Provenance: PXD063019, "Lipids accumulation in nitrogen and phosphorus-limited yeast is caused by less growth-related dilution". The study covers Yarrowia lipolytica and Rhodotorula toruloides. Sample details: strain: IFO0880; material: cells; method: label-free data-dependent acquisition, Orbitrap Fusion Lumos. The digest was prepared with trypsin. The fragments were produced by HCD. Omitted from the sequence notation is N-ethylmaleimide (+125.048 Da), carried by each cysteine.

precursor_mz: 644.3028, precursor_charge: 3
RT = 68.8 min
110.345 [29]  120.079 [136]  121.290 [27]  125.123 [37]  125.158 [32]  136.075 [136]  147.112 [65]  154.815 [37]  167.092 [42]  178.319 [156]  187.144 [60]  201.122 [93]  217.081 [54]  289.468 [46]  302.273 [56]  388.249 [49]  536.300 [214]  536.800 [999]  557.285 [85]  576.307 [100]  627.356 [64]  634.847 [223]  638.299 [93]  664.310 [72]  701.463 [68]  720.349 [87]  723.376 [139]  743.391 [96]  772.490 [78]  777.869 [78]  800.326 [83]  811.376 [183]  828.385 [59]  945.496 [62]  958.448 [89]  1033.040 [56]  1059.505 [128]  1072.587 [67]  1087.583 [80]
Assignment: QFTDYYYQVFSADRK
Est. probability: 99%
Mods: none
Molecular formula: C90H123N21O27
Intensity explained: 25%
Order not fixed by the main ion series: Q1-F2, Y7-V9, S11-R14
Annotated peaks: 147.112: y1; 576.307: y5; 723.376: y6; 557.285: y9^2; 720.349: y11^2; 777.869: y12^2; 828.385: y13^2; 800.326: b6-18; 638.299: prec-18^3; 120.079: imm(F); 136.075: imm(Y)